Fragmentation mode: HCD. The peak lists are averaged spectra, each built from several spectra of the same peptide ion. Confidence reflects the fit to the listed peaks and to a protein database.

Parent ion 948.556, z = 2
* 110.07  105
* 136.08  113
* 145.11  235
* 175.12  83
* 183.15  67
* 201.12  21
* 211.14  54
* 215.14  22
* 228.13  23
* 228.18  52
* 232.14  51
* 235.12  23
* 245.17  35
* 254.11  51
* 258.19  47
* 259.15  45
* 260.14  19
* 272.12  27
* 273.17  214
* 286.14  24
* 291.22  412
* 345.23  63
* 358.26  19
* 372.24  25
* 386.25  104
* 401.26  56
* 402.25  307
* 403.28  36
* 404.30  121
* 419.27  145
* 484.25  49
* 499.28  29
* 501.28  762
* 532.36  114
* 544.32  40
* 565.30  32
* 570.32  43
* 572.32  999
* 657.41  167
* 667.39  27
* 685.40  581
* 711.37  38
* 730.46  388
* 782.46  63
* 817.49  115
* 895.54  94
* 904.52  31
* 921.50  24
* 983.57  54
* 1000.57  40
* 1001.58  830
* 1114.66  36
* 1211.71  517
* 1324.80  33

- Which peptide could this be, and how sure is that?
  [+144.1021]-QLDALPIPSSPTLQK[+144.1021]
Confidence: 99%

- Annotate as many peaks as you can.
  intact tag = 145.11, int(LP-CO) = 183.15, int(LP) = 211.14, int(TL) = 215.14, a1 = 245.17, int(PSS-H2O) = 254.11, int(PSS) = 272.12, b1 = 273.17, int(SPT) = 286.14, y1 = 291.22, a2 = 358.26, b2 = 386.25, y2-H2O = 401.26, y2-NH3 = 402.25, y2 = 419.27, b3-NH3 = 484.25, b3 = 501.28, y3 = 532.36, a4 = 544.32, b4 = 572.32, a5 = 657.41, b5-H2O = 667.39, b5 = 685.40, y5 = 730.46, b6 = 782.46, y6 = 817.49, b7 = 895.54, y7 = 904.52, y8-H2O = 983.57, y8 = 1001.58, y9 = 1114.66, y10 = 1211.71, y11 = 1324.80

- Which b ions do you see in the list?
  b1, b2, b3, b4, b5, b6 and b7.

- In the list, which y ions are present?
  y1, y2, y3, y5, y6, y7, y8, y9, y10 and y11.